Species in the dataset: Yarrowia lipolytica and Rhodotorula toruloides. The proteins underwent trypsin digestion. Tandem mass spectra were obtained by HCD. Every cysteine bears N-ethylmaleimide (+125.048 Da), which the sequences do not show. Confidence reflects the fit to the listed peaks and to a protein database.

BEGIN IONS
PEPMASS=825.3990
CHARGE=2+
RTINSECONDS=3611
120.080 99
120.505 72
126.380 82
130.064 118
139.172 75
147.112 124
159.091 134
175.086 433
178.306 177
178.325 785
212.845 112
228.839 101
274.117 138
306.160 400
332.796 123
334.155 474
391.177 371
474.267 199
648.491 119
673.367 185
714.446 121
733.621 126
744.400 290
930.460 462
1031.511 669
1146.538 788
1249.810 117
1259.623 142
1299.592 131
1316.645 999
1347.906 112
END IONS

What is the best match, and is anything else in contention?
FWGLDTGEAAQGAQAK - 99%

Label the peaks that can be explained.
120.080 is F immonium | 147.112 is y1 | 159.091 is W immonium | 306.160 is a2 | 334.155 is b2 | 391.177 is b3 | 474.267 is y5 | 673.367 is y7 | 744.400 is y8 | 930.460 is y10 | 1031.511 is y11 | 1146.538 is y12 | 1259.623 is y13 | 1316.645 is y14

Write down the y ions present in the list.
y1, y5, y7, y8, y10, y11, y12, y13 and y14.

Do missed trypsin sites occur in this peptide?
Zero.

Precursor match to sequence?
Expected m/z 825.3995; deviation -0.7 ppm.

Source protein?
Holocytochrome c-type synthase (FGENESH: predicted gene_11.126, A0A0K3CJF0, Rhodotorula toruloides), residues 321 to 336.